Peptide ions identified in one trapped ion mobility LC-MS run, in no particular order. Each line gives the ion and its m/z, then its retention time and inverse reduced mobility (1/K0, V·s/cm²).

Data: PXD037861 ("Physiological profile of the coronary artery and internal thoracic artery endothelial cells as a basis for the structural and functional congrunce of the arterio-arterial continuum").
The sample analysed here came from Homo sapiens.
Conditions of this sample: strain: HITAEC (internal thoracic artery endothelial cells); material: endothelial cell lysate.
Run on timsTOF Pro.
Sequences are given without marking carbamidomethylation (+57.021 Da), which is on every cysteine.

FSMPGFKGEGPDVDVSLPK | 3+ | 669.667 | 30.1 min | 0.919
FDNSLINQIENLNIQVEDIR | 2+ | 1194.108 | 43.2 min | 1.262
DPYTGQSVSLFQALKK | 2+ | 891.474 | 28.3 min | 1.203
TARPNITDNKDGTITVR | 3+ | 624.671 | 12.2 min | 0.919
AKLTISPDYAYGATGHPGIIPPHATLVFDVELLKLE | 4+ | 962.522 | 40.1 min | 1.120
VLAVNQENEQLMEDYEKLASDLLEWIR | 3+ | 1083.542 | 47.2 min | 1.139
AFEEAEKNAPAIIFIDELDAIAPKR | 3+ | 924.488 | 42.5 min | 1.146
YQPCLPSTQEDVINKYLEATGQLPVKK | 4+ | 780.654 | 33.2 min | 1.009
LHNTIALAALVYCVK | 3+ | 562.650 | 32.1 min | 0.887
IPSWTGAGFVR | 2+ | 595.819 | 26.6 min | 0.917
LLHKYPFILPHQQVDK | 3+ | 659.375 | 19.2 min | 0.956
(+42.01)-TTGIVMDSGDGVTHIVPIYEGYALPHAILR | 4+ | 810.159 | 32.9 min | 1.091
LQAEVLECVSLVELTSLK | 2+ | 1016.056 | 41.5 min | 1.217
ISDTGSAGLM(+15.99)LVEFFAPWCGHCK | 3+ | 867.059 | 45.9 min | 1.055